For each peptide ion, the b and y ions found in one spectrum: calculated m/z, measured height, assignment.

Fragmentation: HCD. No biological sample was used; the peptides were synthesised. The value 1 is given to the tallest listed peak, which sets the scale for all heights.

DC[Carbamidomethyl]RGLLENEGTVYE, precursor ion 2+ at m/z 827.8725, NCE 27
148.060;0.18 = y1|311.124;1.00 = y2|410.192;0.05 = y3|432.166;0.04 = b3|544.245;0.11 = b9^2|
572.756;0.06 = b10^2|602.271;0.13 = b5|623.280;0.16 = b11^2|672.814;0.03 = b12^2|715.356;0.22 = b6|
844.398;0.23 = b7|958.441;0.10 = b8|1087.484;0.10 = b9|1144.505;0.06 = b10|1245.553;0.16 = b11|
1344.621;0.25 = b12

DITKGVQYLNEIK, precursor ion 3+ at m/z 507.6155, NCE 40
147.113;1.00 = y1|229.118;0.44 = b2|258.145;0.12 = b5^2|260.197;0.82 = y2|330.166;0.11 = b3|
389.239;0.22 = y3|453.240;0.06 = b8^2|458.261;0.10 = b4|503.282;0.90 = y4|515.282;0.26 = b5|
596.340;0.19 = y10^2|614.351;0.28 = b6|616.366;0.70 = y5|646.864;0.07 = y11^2|742.409;0.16 = b7|
779.430;0.57 = y6|905.473;0.07 = b8|907.488;0.15 = y7|1006.557;0.07 = y8|1063.578;0.38 = y9

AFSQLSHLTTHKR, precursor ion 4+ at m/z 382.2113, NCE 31
175.119;0.41 = y1|219.113;0.14 = b2|220.640;0.09 = y3^2|271.164;0.03 = y4^2|298.175;0.03 = y7^3|
303.214;0.20 = y2|321.688;0.07 = y5^2|327.186;0.02 = y8^3|378.230;0.14 = y6^2|436.577;0.07 = y11^3|
440.273;0.20 = y3|446.759;0.65 = y7^2|490.275;0.71 = y8^2|541.320;0.32 = y4|546.817;0.83 = y9^2|
610.847;0.04 = y10^2|642.368;1.00 = y5|654.363;0.31 = y11^2|755.452;0.79 = y6|892.511;0.11 = y7|
979.543;0.17 = y8

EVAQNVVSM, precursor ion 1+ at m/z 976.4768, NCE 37
229.118;1.00 = b2|237.090;0.20 = y2|300.155;0.32 = b3|428.214;0.30 = b4|542.257;0.40 = b5|
641.325;0.18 = b6

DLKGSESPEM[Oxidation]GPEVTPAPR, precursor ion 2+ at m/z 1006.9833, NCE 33
175.119;0.10 = y1|229.118;0.08 = b2|272.172;0.29 = y2|343.209;0.06 = y3|357.213;0.08 = b3|
414.235;0.37 = b4|440.262;1.00 = y4|462.251;0.02 = y9^2|472.222;0.03 = b9^2|501.267;0.22 = b5|
541.309;0.67 = y5|630.309;0.28 = b6|640.378;0.30 = y6|648.816;0.13 = y12^2|692.332;0.07 = y13^2|
717.341;0.28 = b7|769.420;0.04 = y7|828.880;0.02 = y16^2|866.473;0.34 = y8|892.928;0.47 = y17^2|
923.495;0.71 = y9|943.437;0.08 = b9|949.470;0.20 = y18^2|1070.530;0.14 = y10|1090.472;0.04 = b10|
1199.573;0.05 = y11|1296.625;0.45 = y12|1383.657;0.16 = y13|1472.657;0.02 = b14|1512.700;0.04 = y14